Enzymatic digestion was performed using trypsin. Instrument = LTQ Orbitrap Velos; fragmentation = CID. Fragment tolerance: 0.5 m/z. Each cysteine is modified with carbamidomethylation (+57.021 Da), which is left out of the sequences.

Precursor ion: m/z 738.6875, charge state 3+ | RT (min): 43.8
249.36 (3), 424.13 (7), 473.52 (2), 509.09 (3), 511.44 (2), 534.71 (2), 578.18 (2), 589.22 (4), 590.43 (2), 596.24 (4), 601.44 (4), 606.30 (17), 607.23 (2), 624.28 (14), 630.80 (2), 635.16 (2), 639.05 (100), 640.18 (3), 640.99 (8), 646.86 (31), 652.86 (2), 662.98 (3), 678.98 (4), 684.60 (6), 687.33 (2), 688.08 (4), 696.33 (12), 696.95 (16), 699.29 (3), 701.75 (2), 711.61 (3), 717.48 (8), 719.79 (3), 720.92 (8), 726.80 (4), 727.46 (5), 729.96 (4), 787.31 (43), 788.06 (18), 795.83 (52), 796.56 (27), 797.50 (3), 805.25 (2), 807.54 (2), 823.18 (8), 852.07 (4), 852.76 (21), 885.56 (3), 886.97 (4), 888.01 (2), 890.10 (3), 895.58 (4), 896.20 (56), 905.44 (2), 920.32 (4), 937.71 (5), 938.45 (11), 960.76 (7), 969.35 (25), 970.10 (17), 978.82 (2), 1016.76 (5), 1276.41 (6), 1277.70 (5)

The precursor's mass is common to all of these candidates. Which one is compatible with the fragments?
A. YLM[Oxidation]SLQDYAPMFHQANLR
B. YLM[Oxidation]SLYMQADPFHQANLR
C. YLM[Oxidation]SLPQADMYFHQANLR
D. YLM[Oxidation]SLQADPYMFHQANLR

D, namely YLM[Oxidation]SLQADPYMFHQANLR. b and y ions matched: 13 for A, 12 for B, 14 for C and 19 for D.

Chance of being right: 99%
Fragment annotation: 639.05 [y10++], 896.20 [y15++], 795.83 [y13++], 787.31 [y13-H2O++ or y13-NH3++], 646.86 [y16+++], 969.35 [y16++], 852.76 [y14++], 606.30 [b5-H2O], 624.28 [b5], 696.33 [y11++], 938.45 [b8], 823.18 [b7], 424.13 [b3], 920.32 [b8-H2O], 601.44 [y5], 885.56 [y7], 805.25 [b7-H2O], 807.54 [b13++], 607.23 [b5-H2O M+1]